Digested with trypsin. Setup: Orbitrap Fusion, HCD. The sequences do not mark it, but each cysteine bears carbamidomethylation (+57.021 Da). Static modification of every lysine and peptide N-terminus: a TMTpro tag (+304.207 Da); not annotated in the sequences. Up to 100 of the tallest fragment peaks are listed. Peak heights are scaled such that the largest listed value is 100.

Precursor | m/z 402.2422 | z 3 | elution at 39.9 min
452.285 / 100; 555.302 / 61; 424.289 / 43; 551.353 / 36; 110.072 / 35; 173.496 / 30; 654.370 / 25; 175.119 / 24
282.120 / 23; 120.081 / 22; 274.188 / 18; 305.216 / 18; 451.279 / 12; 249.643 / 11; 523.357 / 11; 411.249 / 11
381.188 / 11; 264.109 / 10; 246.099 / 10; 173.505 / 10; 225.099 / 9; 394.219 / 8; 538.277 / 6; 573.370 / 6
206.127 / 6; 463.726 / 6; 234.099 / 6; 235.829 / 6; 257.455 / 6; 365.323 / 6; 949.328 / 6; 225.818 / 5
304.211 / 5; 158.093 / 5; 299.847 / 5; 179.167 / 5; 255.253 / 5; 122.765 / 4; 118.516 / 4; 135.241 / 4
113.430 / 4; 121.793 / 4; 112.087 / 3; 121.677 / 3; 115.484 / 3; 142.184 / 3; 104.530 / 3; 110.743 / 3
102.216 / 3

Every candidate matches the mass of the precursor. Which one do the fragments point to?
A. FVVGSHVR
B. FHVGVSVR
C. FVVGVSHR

The peptide is FVVGSHVR (A).

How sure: very strong
Assigned peaks:
  110.072 H immonium
  112.087 R-NH3 immonium
  120.081 F immonium
  158.093 y1-NH3
  175.119 y1
  206.127 y3(2+)
  225.099 internal SH
  249.643 y4(2+)
  264.109 internal GSH-H2O
  274.188 y2
  282.120 internal GSH
  305.216 cleaved tag
  381.188 internal VGSH
  394.219 y3-NH3
  411.249 y3
  424.289 a1
  452.285 b1
  523.357 a2
  538.277 y5-NH3
  551.353 b2
  555.302 y5
  654.370 y6